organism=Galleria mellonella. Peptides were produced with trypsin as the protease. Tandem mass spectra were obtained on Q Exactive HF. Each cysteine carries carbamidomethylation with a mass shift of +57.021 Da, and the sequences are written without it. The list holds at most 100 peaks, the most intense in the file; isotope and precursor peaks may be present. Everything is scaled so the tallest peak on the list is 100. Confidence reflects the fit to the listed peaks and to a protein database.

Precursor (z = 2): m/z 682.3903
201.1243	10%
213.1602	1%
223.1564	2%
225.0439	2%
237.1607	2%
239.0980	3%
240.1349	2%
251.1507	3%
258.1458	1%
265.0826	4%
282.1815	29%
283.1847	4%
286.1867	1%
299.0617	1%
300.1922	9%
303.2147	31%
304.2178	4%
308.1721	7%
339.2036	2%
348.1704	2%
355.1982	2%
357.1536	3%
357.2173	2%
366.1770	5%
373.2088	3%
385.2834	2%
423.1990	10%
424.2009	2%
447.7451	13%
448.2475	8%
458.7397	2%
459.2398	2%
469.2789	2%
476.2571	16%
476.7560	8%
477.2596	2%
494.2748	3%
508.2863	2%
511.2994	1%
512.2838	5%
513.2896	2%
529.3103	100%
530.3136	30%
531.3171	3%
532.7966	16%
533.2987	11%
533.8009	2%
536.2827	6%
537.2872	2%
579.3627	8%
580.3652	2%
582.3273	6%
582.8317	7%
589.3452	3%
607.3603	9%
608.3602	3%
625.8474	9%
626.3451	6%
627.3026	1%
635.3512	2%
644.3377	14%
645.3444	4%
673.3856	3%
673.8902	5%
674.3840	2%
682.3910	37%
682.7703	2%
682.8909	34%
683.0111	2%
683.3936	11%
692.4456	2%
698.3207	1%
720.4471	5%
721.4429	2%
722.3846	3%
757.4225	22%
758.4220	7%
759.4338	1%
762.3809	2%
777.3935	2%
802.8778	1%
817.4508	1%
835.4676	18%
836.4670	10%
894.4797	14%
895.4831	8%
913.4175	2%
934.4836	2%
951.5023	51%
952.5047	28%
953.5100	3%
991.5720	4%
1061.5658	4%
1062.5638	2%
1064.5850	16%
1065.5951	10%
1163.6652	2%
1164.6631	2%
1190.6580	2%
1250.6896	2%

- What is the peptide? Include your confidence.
  LSVIGHLDPEKR
Conf.: 99%

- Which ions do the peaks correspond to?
  201.1243 b2; 213.1602 int VI; 223.1564 int HL-CO; 240.1349 int EK-H2O; 251.1507 int HL; 258.1458 int EK; 282.1815 b3-H2O; 283.1847 b3-H2O isotope; 286.1867 y2-NH3; 300.1922 b3; 303.2147 y2; 304.2178 y2 isotope; 308.1721 int IGH; 355.1982 int PEK; 366.1770 int HLD; 423.1990 int GHLD; 424.2009 int GHLD isotope; 447.7451 y7^2; 448.2475 y7^2 isotope; 476.2571 y8^2; 476.7560 y8^2 isotope; 477.2596 y8^2 2nd isotope; 511.2994 y4-H2O; 512.2838 y4-NH3; 513.2896 y4-NH3 isotope; 529.3103 y4; 530.3136 y4 isotope; 531.3171 y4 2nd isotope; 532.7966 y9^2; 533.2987 y9^2 isotope; 533.8009 y9^2 2nd isotope; 579.3627 a6; 580.3652 a6 isotope; 582.3273 y10^2; 582.8317 y10^2 isotope; 589.3452 b6-H2O; 607.3603 b6; 608.3602 b6 isotope; 625.8474 y11^2; 626.3451 y11^2 isotope; 644.3377 y5; 645.3444 y5 isotope; 673.3856 p-H2O^2; 673.8902 p-H2O^2 isotope; 682.3910 p^2; 682.8909 p^2 isotope; 683.3936 p^2 2nd isotope; 692.4456 a7; 720.4471 b7; 757.4225 y6; 758.4220 y6 isotope; 817.4508 b8-H2O; 835.4676 b8; 836.4670 b8 isotope; 894.4797 y7; 895.4831 y7 isotope; 934.4836 y8-NH3; 951.5023 y8; 952.5047 y8 isotope; 953.5100 y8 2nd isotope; 1061.5658 b10; 1062.5638 b10 isotope; 1064.5850 y9; 1065.5951 y9 isotope; 1163.6652 y10; 1164.6631 y10 isotope; 1250.6896 y11

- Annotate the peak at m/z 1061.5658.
  The peak at m/z 1061.5658 is the ion b10, which here means the first 10 residues (LSVIGHLDPE), charge 1+.

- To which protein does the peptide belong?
  Apolipophorin (Q68YP1), residues 542 to 553; the same sequence is also encoded elsewhere (other genes: 1).

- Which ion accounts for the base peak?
  m/z 529.3103 is labelled y4, which refers to the last 4 residues (PEKR), charge 1+.